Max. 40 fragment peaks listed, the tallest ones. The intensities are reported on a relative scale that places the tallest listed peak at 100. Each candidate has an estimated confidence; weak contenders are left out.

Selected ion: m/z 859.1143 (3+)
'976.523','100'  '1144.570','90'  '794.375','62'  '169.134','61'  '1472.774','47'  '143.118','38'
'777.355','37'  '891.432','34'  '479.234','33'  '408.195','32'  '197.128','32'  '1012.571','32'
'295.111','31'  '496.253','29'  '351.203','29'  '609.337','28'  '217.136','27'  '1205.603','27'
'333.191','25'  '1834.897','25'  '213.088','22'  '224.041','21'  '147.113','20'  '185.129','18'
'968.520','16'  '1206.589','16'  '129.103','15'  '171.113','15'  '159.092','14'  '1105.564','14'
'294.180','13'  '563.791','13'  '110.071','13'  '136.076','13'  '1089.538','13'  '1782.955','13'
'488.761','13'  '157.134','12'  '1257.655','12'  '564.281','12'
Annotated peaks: 976.52 -> y8, 1144.57 -> b10, 794.38 -> b6, 169.13 -> int(PV-CO), 143.12 -> int(GL-CO), 777.36 -> b6-NH3, 891.43 -> b7, 197.13 -> int(PV), 496.25 -> y3, 351.20 -> int(PPVG), 609.34 -> y4, 1205.60 -> y10, 333.19 -> y2, 213.09 -> int(DP), 147.11 -> y1, 1206.59 -> b21-NH3++, 129.10 -> y1-H2O, 171.11 -> int(GL), 159.09 -> Imm-W, 294.18 -> int(PPV), 110.07 -> Imm-H, 136.08 -> Imm-Y, 488.76 -> y8++, 1257.66 -> b11, 564.28 -> b10-NH3++
Putative peptide: QHFHIMPPVGLLNDPNGVIYWK 0.90
Formula: C122H179N31O29S; Error: +0.2 ppm; From protein: Sucrose-6-phosphate hydrolase (sacA, P07819); Protein's organism: Bacillus subtilis; Residues whose order the peaks leave open: Q1-M6, P8-G10, N13-D14, P15-V18

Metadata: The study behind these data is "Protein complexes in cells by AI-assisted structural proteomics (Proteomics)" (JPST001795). Sample: Bacillus subtilis subsp. subtilis str. 168. Experimental condition: strain: 168. The protease used was trypsin. The measurements were made on Q Exactive.